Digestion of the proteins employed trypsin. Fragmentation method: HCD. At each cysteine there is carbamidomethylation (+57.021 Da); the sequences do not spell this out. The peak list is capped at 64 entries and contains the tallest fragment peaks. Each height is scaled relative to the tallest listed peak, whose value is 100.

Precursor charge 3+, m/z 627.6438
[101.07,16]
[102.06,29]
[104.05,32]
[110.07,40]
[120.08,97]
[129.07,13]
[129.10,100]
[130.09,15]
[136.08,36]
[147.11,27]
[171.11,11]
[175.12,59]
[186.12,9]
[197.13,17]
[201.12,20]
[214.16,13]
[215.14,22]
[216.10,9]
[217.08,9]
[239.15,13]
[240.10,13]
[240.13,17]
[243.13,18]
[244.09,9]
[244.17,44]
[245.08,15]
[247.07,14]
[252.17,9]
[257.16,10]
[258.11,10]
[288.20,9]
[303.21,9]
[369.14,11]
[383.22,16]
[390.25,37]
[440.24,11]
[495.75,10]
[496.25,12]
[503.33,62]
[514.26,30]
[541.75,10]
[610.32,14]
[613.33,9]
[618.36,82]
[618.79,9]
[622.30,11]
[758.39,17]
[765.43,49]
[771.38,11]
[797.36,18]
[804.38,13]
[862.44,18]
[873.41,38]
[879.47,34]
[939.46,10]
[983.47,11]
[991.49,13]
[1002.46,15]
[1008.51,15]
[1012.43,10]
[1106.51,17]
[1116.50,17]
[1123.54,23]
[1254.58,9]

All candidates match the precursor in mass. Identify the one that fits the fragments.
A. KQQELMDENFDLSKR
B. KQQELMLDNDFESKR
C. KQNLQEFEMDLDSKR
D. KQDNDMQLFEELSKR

A; KQQELMDENFDLSKR.

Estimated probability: 99%
Fragment assignments:
  120.08 b2-H2O++
  618.36 y5+
  503.33 y4+
  175.12 y1+
  765.43 y6+
  873.41 b7+
  390.25 y3+
  879.47 y7+
  104.05 imm(M)
  514.26 b4+
  102.06 imm(E)
  1123.54 y9+
  215.14 int EL-CO
  201.12 int LS
  862.44 y7-NH3+
  243.13 int EL
  240.13 b2-NH3+
  758.39 b6+
  1116.50 b9+
  1106.51 y9-NH3+
  383.22 y6++
  101.07 imm(Q)
  1008.51 y8+
  245.08 int DE
  1002.46 b8+
  610.32 b5-NH3+
  247.07 int MD
  239.15 b2-H2O+
  991.49 y8-NH3+
  240.10 int QE-H2O
  804.38 y13-NH3++
  496.25 b4-H2O+
  440.24 y7++
  495.75 y8-H2O++
  258.11 int QE
  257.16 b2+
  1254.58 y10+
  216.10 int EN-CO
  244.09 int EN
  618.79 y10-H2O++
  303.21 y2+
  252.17 y4++
  217.08 int DE-CO